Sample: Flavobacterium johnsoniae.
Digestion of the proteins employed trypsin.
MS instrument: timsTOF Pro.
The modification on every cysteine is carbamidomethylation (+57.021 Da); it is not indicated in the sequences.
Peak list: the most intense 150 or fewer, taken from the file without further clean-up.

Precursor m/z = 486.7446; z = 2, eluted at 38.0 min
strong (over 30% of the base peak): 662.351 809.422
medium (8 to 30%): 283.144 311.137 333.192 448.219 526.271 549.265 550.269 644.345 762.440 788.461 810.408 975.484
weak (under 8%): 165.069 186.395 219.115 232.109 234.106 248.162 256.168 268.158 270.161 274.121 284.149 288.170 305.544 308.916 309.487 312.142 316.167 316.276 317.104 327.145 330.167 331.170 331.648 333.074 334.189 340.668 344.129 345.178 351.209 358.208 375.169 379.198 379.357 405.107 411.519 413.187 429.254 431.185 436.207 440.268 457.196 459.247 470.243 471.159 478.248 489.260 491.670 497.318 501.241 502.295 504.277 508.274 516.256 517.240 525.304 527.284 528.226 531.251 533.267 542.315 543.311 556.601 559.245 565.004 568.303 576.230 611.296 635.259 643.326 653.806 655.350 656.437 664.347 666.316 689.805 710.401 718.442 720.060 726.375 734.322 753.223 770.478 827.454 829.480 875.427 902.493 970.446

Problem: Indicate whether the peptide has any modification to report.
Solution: None.

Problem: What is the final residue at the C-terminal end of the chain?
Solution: Lysine (K)

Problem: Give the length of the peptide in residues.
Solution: The peptide has 7 residues.

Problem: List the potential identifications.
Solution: YFITDWK
ID confidence: high, 99%

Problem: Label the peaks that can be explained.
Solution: 283.144 [a(2)], 284.149 [a(2) M+1], 311.137 [b(2)], 312.142 [b(2) M+1], 316.167 [y(2)-NH3], 330.167 [internal-ITD], 331.170 [internal-ITD M+1], 333.192 [y(2)], 448.219 [y(3)], 531.251 [y(4)-H2O], 549.265 [y(4)], 550.269 [y(4) M+1], 644.345 [y(5)-H2O], 662.351 [y(5)], 809.422 [y(6)]

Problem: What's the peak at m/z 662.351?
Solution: m/z 662.351: y(5), the last 5 residues (ITDWK), charge 1+.

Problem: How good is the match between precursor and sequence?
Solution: Compared with the calculated m/z (486.7449), the error amounts to -0.6 ppm.

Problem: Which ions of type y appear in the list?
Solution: y2, y3, y4, y5 and y6.

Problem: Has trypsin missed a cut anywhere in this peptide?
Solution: No.